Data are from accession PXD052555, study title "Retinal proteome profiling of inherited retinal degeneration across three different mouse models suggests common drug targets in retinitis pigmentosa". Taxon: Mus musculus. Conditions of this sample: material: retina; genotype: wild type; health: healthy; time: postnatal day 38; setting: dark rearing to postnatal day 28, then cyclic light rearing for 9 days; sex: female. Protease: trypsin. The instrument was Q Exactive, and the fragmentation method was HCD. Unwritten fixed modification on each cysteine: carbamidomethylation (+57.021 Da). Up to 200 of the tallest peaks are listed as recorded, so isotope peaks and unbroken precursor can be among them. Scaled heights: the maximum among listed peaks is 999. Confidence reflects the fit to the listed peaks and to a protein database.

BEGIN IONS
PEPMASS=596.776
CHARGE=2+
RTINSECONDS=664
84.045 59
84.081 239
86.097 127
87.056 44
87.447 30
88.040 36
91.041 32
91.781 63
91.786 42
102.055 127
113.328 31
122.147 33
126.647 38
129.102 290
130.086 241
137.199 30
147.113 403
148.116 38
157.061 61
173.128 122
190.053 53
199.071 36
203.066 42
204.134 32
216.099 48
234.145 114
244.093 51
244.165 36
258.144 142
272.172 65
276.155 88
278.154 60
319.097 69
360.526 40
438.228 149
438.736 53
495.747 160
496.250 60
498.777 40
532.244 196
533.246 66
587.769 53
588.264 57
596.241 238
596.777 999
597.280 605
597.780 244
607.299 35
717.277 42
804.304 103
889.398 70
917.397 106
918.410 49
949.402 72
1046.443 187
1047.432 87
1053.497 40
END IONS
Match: SDDNRESLEK [confident, 99%]
Chemical formula: C46H77N15O22
Calculated monoisotopic mass: 1191.5368 Da
Cleavages seen: 6 of 9
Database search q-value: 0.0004
Protein's organism: Mus musculus
Precursor neutral mass: 1191.537 Da
Residues the ladder does not order: S1-D2, N4-E6
Annotated peaks:
147.113,y1
276.155,y2
438.228,y7++
495.747,y8++
203.066,b2
717.277,b6
804.304,b7
917.397,b8
1046.443,b9
129.102,y1-H2O
130.086,y1-NH3
258.144,y2-H2O
889.398,a8
587.769,precursor-H2O++
588.264,precursor-NH3++
596.777,precursor++
84.045,immonium E-H2O
84.081,immonium K-NH3
86.097,immonium L/I
87.056,immonium N
88.040,immonium D
102.055,immonium E
148.116,y1 iso1
496.250,y8++ iso1
597.280,precursor++ iso1
597.780,precursor++ iso2